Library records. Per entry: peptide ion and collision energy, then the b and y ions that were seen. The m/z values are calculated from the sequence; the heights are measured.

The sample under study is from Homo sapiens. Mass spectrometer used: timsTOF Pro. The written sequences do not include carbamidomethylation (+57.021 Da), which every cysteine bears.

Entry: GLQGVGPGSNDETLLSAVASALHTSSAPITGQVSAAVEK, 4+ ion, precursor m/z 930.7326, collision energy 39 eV
356.19 79 b4+
446.26 85 y4+
495.27 100 y10++
512.28 72 b6+
517.30 64 y5+
600.34 92 y12++
604.33 95 y6+
666.36 47 b8+
703.40 76 y7+
831.46 68 y8+
888.48 44 y9+
989.53 9 y10+
1013.03 89 y21++
1102.61 40 y11+
1141.60 25 y24++
1199.66 67 y12+
1261.13 47 b27++

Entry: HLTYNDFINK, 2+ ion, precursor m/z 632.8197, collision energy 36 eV
251.15 100 b2+
352.20 65 b3+
374.24 75 y3+
629.30 98 b5+
636.34 47 y5+
744.33 82 b6+
750.38 37 y6+
891.40 53 b7+
913.44 38 y7+
1004.48 23 b8+
1014.49 74 y8+
1118.53 61 b9+
1127.57 61 y9+

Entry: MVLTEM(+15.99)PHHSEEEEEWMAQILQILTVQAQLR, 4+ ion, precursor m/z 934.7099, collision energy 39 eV
288.20 66 y2+
416.26 35 y3+
487.30 77 y4+
585.35 92 y10++
615.36 35 y5+
641.90 80 y11++
714.43 48 y6+
719.31 100 b12++
815.47 70 y7+
928.56 41 y8+
1005.91 34 b16++
1041.64 50 y9+
1071.43 62 b17++
1106.95 38 b18++
1169.70 37 y10+
1170.98 57 b19++
1566.66 26 b13+

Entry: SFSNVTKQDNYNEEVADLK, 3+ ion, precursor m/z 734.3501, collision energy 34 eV
322.14 81 b3+
375.22 86 y3+
436.18 42 b4+
446.26 38 y4+
535.25 26 b5+
540.76 46 y9++
545.33 68 y5+
636.30 48 b6+
642.80 68 b11++
674.37 44 y6+
783.38 73 y13++
803.41 51 y7+
833.90 87 y14++
883.43 100 y15++
917.46 53 y8+
983.97 91 y17++
1007.48 53 b9+
1080.52 33 y9+
1121.52 33 b10+
1309.59 34 y11+